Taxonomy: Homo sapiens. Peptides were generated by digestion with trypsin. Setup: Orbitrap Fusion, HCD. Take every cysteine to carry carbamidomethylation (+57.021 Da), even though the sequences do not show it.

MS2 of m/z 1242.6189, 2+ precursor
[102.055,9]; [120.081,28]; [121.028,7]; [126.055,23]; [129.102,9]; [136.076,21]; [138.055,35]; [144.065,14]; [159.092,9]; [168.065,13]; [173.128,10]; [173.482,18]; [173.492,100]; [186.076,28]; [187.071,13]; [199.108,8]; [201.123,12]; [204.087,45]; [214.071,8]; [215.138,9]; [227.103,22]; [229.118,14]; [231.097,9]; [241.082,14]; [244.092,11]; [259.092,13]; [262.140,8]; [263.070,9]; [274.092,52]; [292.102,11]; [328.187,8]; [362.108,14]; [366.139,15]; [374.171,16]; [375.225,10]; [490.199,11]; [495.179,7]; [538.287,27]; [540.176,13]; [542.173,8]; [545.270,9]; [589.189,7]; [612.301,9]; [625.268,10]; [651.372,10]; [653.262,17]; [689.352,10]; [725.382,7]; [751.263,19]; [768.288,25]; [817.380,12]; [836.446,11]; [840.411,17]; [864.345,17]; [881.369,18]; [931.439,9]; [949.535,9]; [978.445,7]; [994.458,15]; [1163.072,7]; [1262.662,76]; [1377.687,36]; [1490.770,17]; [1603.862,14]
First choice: LDM(ox)NYDLLLDPSEINAIYLDK
Probability correct: 99%
Mods: oxidation on M3 | Calculated monoisotopic mass: 2483.2142 Da | Mass error: +3.7 ppm | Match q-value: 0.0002 | Source protein: Testican-1 (SPOCK1, Q08629) | Residues: 256-276 | Stretches of unproven order: L1-D2, M3-N4, P11-E13, N15-A16, D20-K21
Matched peaks:
[102.055,9] imm(E); [120.081,28] ?; [121.028,7] ?; [126.055,23] ?; [129.102,9] y1-H2O; [136.076,21] imm(Y); [138.055,35] ?; [144.065,14] ?; [159.092,9] ?; [168.065,13] ?; [173.128,10] ?; [173.482,18] ?; [173.492,100] ?; [186.076,28] ?; [187.071,13] ?; [199.108,8] ?; [201.123,12] a2; [204.087,45] ?; [214.071,8] ?; [215.138,9] ?; [227.103,22] ?; [229.118,14] b2; [231.097,9] ?; [241.082,14] ?; [244.092,11] ?; [259.092,13] ?; [262.140,8] y2; [263.070,9] ?; [274.092,52] ?; [292.102,11] ?; [328.187,8] ?; [362.108,14] ?; [366.139,15] ?; [374.171,16] ?; [375.225,10] y3; [490.199,11] b4; [495.179,7] ?; [538.287,27] y4; [540.176,13] int DM(ox)NY; [542.173,8] ?; [545.270,9] ?; [589.189,7] ?; [612.301,9] int PSEINA; [625.268,10] a5; [651.372,10] y5; [653.262,17] b5; [689.352,10] y12 2+; [725.382,7] ?; [751.263,19] b6-NH3; [768.288,25] b6; [817.380,12] ?; [836.446,11] y7; [840.411,17] ?; [864.345,17] b7-NH3; [881.369,18] b7; [931.439,9] ?; [949.535,9] y8; [978.445,7] ?; [994.458,15] b8; [1163.072,7] ?; [1262.662,76] y11; [1377.687,36] y12; [1490.770,17] y13; [1603.862,14] y14